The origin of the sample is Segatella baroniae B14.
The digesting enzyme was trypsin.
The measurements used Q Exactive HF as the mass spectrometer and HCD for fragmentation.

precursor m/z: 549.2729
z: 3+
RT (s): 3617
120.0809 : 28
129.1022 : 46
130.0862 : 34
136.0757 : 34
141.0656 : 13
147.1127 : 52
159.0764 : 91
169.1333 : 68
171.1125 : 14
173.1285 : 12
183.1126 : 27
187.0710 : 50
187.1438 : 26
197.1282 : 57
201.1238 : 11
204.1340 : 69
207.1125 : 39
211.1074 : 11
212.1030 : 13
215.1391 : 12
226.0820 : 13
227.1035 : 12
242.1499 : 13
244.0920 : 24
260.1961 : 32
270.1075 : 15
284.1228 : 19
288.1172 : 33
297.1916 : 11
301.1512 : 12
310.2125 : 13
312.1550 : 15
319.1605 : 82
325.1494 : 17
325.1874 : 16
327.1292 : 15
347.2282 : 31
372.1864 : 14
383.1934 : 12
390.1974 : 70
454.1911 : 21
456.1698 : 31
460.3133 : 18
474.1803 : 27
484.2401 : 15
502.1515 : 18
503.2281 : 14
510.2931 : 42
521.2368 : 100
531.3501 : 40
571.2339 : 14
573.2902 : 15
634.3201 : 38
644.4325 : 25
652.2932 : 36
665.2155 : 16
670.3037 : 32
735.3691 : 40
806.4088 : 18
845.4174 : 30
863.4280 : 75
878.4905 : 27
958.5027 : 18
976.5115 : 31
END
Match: DATGEPVIGATIMAN(+0.98)GK (confidence 0.99)
Modifications: deamidation on N15; Elemental formula: C69H116N18O26S; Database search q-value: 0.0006; Order not shown by the fragments: D1-A2, G4-E5
Assignments: 129.1022: y1-H2O, 130.0862: y1-NH3, 147.1127: y1, 159.0764: a2, 169.1333: internal PV-CO, 171.1125: internal IG, 187.0710: b2, 187.1438: internal TI-CO, 197.1282: internal PV, 204.1340: y2, 215.1391: internal TI, 227.1035: internal EP, 242.1499: internal IGA, 244.0920: internal AN(+0.98)G, 270.1075: b3-H2O, 284.1228: internal GEP, 288.1172: b3, 301.1512: y3-H2O, 310.2125: internal PVI, 319.1605: y3, 327.1292: b4-H2O, 372.1864: y4-H2O, 383.1934: internal GEPV, 390.1974: y4, 456.1698: b5-H2O, 474.1803: b5, 521.2368: y5, 571.2339: b6, 634.3201: y6, 652.2932: b7-H2O, 670.3037: b7, 735.3691: y7, 806.4088: y8, 845.4174: y9-H2O, 863.4280: y9, 958.5027: y10-H2O, 976.5115: y10